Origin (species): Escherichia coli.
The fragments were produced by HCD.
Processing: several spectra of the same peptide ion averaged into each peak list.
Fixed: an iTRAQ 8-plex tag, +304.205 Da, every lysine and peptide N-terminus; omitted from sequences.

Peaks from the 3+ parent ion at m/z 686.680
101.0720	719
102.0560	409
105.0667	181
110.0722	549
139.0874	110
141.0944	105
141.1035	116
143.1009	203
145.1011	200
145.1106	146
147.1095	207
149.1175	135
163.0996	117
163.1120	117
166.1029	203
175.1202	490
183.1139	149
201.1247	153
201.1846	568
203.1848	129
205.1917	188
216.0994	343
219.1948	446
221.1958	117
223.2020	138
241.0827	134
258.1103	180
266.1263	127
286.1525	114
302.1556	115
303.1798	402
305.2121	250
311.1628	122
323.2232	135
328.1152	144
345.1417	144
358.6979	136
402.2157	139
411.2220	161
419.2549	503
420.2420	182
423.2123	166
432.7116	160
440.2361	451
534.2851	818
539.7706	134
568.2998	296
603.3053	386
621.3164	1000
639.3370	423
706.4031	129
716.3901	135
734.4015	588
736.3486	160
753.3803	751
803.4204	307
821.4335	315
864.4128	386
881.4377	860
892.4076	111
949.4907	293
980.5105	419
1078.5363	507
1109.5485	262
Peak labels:
y1 +R	175.1202
y2 +Q	303.1798
y3 +H	440.2361
y4 +Q	568.2998
y5 +A	639.3370
y6 +N	753.3803
y7 +Q	881.4377
y8 +V	980.5105
y9 +E	1109.5485
b1 +N	419.2549
b2 +N(+0.98)	534.2851
b3 +S	621.3164
b4 +L	734.4015
b5 +S	821.4335
b6 +Q	949.4907
b7 +E	1078.5363
y2-NH3	286.1525
y3-NH3	423.2123
y6-NH3	736.3486
y7-NH3	864.4128
y7-NH3²⁺	432.7116
b3-H2O	603.3053
b4-H2O	716.3901
b5-H2O	803.4204
a4	706.4031
int(SL-H2O)	183.1139
int(SL)	201.1247
int(SQ)	216.0994
int(QE)	258.1103
int(QH)	266.1263
int(SQE)	345.1417
imm. Q	101.0720
imm. E	102.0560
imm. H	110.0722
tag ion	305.2121
Candidates, best first:
#1 NN(+0.98)SLSQEVQNAQHQR (weak)
#2 N(+0.98)NSLSQEVQNAQHQR (weak)
Protein: Cell division protein ZapB (zapB, P0AF36); Organism: Escherichia coli